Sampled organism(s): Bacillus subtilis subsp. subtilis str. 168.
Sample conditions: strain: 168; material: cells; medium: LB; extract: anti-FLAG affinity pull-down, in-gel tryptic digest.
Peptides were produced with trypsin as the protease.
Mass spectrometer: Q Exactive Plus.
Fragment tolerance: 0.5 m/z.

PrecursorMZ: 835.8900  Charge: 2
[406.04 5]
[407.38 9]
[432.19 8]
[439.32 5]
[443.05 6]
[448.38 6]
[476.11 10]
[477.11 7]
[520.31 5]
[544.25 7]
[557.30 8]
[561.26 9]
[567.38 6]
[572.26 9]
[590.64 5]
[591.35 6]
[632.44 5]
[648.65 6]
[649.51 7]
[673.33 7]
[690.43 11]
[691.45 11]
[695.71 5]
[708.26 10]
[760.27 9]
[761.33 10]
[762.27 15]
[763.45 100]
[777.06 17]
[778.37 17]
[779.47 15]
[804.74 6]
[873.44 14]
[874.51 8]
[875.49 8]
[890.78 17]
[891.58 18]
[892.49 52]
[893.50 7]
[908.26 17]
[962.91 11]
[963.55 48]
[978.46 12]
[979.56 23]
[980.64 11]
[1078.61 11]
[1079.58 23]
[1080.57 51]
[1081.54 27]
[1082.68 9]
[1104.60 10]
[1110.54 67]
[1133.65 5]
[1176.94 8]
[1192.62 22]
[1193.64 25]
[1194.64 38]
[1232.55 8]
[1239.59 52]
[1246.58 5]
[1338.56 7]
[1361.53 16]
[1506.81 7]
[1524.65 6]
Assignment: MSNVEFAEPVQEYK 0.99
Modified residues: none
Molecular formula: C74H111N17O25S
Calculated monoisotopic mass: 1669.7658 Da
Intensity explained: 48%
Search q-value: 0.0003
Protein match: Cell wall-associated protease (wprA, P54423)
Residues: 398-411
Organism: Bacillus subtilis
Residues whose order the peaks leave open: M1-N3, P9-V10
Assignments: y6 at 763.45, y9 at 1110.54, y10 at 1239.59, y7 at 892.49, y8 at 963.55, b8 at 908.26, b12 at 1361.53, b7-17 at 762.27, b6-18 at 690.43, b10 at 1104.60, b6 at 708.26, b7-18 at 761.33, b5 at 561.26, b4 at 432.19, b11 at 1232.55, y7 iso1 at 893.50, y11 at 1338.56, b5-17 at 544.25, b13-18 at 1506.81, y4 at 567.38, b13 at 1524.65, y3 at 439.32